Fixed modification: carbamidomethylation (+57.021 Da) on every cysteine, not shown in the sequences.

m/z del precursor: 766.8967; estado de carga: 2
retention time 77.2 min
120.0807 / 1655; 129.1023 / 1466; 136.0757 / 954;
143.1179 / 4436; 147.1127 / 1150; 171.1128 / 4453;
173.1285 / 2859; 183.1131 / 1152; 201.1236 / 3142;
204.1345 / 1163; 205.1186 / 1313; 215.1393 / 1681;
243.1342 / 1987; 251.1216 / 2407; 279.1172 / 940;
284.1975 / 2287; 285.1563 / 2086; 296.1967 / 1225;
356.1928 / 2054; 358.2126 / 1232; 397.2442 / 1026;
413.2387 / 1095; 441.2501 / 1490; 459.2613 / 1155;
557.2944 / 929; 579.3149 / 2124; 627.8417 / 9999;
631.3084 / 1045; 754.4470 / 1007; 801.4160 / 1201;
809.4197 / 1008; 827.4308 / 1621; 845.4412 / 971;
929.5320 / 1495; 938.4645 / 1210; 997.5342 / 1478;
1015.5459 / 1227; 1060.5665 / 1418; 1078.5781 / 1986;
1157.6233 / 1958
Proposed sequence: MFPPMAAVLEELGK
Estimated confidence: probable, 90%
Monoisotopic mass: 1531.7779 Da
Matched intensity: 40%
Bond coverage: 6 of 13
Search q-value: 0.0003
Observed mass: 1531.779 Da
Residues whose order the peaks leave open: M1-F2, A6-L12
Ions assigned: 147.1127 is y1, 204.1345 is y2, 929.5320 is y9, 1060.5665 is y10, 1157.6233 is y11, 579.3149 is y11(2+), 627.8417 is y12(2+), 279.1172 is b2, 129.1023 is y1-18, 557.2944 is y5-18, 251.1216 is a2, 284.1975 is internal AVL, 413.2387 is internal AVLE, 120.0807 is immonium F

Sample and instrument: Enzyme used for proteolysis: trypsin. Instrument: Orbitrap Exploris 480; fragmentation: HCD.